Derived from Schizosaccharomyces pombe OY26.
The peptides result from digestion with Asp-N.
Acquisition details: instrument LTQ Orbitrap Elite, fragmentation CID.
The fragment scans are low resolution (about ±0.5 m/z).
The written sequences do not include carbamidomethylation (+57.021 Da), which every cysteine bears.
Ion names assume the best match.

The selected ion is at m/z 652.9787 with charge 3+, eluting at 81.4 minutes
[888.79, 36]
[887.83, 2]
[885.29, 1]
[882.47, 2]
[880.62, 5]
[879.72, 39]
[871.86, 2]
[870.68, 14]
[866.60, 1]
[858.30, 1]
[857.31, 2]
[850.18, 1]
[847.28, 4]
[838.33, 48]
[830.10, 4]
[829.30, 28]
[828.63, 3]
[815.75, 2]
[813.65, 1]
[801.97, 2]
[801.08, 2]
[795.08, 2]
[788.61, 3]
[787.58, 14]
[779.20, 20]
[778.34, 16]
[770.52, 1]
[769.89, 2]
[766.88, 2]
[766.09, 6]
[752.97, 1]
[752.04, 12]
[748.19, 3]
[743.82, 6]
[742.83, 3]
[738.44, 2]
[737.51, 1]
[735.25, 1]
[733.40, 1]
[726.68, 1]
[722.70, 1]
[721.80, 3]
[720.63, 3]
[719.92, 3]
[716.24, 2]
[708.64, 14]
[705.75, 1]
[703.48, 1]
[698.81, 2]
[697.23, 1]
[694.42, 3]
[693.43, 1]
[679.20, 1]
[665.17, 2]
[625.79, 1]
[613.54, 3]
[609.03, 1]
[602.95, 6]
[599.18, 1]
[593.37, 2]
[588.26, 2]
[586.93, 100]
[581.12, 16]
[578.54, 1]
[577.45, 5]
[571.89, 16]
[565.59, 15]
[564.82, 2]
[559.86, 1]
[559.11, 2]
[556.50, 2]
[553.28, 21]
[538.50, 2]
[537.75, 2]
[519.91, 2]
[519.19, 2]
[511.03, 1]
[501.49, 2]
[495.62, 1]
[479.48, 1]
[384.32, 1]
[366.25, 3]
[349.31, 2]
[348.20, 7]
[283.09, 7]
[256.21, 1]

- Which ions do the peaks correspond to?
  283.09 = y2 +TY, 779.20 = b6, 708.64 = b13(2+), 752.04 = b14(2+) +S, 838.33 = b16(2+) +AT, 888.79 = b17(2+) +T, 348.20 = b3-H2O, 778.34 = b15-H2O(2+), 879.72 = b17-H2O(2+), 581.12 = y12-H2O(2+) or y12-NH3(2+), 787.58 = b15(2+) or y15-H2O(2+), 829.30 = b16-H2O(2+) or b16-NH3(2+)

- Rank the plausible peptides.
  DIHINWTGHGGNISATTY
Assignment confidence: 0.99
Other possibilities: none in contention

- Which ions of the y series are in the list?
  y2.

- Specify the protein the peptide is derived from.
  6-phosphogluconate dehydrogenase, decarboxylating (SPBC660.16, P78812), residues 473 to 490.